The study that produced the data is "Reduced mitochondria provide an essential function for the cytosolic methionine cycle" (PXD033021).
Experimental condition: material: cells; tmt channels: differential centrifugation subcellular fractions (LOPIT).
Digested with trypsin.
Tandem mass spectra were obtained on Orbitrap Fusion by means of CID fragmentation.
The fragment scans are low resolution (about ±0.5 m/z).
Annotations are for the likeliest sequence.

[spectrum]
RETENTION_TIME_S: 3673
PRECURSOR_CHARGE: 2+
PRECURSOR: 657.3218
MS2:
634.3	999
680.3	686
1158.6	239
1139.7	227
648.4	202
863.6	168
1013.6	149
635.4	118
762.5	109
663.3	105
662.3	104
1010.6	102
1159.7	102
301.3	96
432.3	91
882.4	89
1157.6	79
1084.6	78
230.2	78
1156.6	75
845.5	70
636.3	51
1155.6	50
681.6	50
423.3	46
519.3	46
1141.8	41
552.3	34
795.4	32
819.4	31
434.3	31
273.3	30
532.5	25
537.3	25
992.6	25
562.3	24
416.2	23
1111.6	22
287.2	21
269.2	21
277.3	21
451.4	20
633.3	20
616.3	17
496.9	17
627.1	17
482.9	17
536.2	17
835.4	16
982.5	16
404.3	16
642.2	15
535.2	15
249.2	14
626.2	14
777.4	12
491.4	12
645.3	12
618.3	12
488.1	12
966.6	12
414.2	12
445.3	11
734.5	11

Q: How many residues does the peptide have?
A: Length: 9 residues.

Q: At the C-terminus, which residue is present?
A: Residue: arginine (R).

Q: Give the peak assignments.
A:
mz,ion
451.4,y3 +FER
552.3,y4 +T
680.3,y5 +Q
795.4,y6 +D
882.4,y7 +S
1013.6,y8 +M
301.3,b1 +[TMT6plex]-A
432.3,b2 +M
519.3,b3 +S
634.3,b4 +D
762.5,b5 +Q
863.6,b6 +T
1010.6,b7 +F
1139.7,b8 +E
287.2,y2-NH3
434.3,y3-NH3
662.3,y5-H2O
663.3,y5-NH3
845.5,b6-H2O
992.6,b7-H2O
273.3,a1
1111.6,a8
648.4,prec-H2O++
635.4,b4 M+1

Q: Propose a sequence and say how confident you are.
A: [TMT6plex]-AMSDQTFER - 99%

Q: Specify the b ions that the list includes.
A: b1, b2, b3, b4, b5, b6, b7 and b8.

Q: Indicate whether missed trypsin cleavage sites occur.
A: There are none.

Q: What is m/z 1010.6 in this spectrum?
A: The ion b7 gives the peak at m/z 1010.6; it corresponds to the first 7 residues (AMSDQTF), charge 1+.